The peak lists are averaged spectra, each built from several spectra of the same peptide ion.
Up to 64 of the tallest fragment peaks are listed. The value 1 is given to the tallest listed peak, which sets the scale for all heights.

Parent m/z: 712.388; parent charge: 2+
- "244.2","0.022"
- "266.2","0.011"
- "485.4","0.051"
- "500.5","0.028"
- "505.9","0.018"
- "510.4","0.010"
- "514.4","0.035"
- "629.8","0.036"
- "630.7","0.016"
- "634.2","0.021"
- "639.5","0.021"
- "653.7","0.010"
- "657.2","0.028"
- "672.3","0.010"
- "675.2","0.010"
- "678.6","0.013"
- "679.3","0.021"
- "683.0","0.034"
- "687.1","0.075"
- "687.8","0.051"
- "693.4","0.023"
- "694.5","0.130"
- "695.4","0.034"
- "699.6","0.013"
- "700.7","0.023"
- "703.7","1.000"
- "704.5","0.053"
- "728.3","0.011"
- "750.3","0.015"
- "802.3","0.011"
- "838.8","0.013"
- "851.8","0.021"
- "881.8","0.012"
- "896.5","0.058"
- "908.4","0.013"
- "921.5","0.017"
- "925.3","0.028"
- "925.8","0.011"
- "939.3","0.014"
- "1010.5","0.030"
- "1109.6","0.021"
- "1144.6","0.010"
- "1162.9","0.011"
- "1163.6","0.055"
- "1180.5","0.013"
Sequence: QWVNPAAGDKLPK
P(correct): 99%
Mods: none | Elemental formula: C65H102N18O18 | Calculated mass: 1422.7619 Da | Share of listed intensity explained: 58% | From protein: Haptoglobin (Hp, P06866) | Protein positions: 73-85 | Organism: Rattus norvegicus | Stretches of unproven order: Q1-W2, P5-D9, K10-L11, P12-K13
Annotated peaks:
244.2  y2
485.4  y4
896.5  y9
1010.5  y10
1109.6  y11
679.3  b6-NH3
1163.6  b11-NH3
703.7  precursor-H2O^2+

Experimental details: The material is from Rattus norvegicus. Ion dissociation was performed by CID. Expect fragment mass errors of up to 0.5 m/z.